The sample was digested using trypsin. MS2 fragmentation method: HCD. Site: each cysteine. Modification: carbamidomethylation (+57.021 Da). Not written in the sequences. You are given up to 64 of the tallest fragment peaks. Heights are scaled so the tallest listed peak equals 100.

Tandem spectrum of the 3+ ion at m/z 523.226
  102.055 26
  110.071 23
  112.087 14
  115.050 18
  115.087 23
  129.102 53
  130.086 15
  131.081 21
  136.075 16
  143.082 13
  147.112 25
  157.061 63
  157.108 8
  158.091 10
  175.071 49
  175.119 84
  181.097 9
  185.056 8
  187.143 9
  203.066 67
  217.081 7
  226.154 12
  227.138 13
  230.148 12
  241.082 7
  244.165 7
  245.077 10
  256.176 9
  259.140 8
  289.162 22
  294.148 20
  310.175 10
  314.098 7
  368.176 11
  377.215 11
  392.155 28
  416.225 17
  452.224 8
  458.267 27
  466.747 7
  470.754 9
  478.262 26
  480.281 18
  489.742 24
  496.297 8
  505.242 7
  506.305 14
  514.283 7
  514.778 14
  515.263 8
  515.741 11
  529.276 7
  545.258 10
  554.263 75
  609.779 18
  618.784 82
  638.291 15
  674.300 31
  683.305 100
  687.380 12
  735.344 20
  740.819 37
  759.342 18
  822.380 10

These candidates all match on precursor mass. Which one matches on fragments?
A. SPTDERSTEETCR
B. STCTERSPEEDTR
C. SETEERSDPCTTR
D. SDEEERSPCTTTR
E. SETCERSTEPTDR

D (SDEEERSPCTTTR). Per candidate, the matched b and y ions number 2 for A, 2 for B, 4 for C, 13 for D and 3 for E.

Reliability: high, 99%
Fragment annotation: y1 (175.119); y3 (377.215); y4 (478.262); y5 (638.291); y6 (735.344); y6++ (368.176); y7 (822.380); y8++ (489.742); y9++ (554.263); y10++ (618.784); y11++ (683.305); y12++ (740.819); b2 (203.066); y1-H2O (157.108); y1-NH3 (158.091); y2-NH3 (259.140); y9-H2O++ (545.258); y10-H2O++ (609.779); y11-H2O++ (674.300); b2-H2O (185.056); b3-H2O (314.098); a2 (175.071); internal-DE-CO (217.081); internal-DE (245.077); immonium E (102.055); immonium R-NH3 (112.087)